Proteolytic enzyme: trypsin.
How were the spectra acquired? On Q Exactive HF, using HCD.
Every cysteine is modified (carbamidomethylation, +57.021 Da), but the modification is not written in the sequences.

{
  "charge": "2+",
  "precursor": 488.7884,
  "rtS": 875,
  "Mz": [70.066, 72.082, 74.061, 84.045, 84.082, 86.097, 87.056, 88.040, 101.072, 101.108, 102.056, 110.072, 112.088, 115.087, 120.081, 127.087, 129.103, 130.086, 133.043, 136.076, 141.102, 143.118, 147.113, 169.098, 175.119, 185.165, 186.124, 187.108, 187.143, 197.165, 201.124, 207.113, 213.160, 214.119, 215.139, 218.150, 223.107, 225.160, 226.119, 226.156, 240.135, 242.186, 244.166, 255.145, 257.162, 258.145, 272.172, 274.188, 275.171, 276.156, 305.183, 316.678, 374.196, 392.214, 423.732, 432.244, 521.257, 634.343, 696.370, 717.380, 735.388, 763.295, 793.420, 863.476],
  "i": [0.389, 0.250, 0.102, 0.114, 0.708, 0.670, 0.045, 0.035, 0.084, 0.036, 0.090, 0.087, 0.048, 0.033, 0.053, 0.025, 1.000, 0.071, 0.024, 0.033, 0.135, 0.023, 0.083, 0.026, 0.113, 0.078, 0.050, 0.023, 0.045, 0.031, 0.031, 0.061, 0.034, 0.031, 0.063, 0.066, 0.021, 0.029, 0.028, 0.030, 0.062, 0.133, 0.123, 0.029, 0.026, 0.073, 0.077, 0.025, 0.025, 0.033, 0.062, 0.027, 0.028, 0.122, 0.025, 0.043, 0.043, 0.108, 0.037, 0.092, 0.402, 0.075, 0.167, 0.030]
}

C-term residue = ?
Lysine, i.e. K.

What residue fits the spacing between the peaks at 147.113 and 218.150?
Measured gap 71.037 versus residue mass 71.037: a match to alanine (A).

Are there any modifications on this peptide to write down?
None.

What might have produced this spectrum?
LKTLESSAK
Chance of being right: 0.99
Also possible: n/a

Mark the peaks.
- 147.11: y1
- 218.15: y2
- 305.18: y3
- 392.21: y4
- 521.26: y5
- 634.34: y6
- 735.39: y7
- 863.48: y8
- 432.24: y8(2+)
- 242.19: b2
- 129.10: y1-18
- 130.09: y1-17
- 201.12: y2-17
- 717.38: y7-18
- 423.73: y8-17(2+)
- 225.16: b2-17
- 74.06: Imm-T
- 84.05: Imm-E-18
- 84.08: Imm-K-17
- 86.10: Imm-L/I
- 101.11: Imm-K
- 102.06: Imm-E

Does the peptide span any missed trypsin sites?
Count: 1. Location: after K2.

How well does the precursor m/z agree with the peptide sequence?
Calculated m/z 488.7873 implies an error of +2.2 ppm.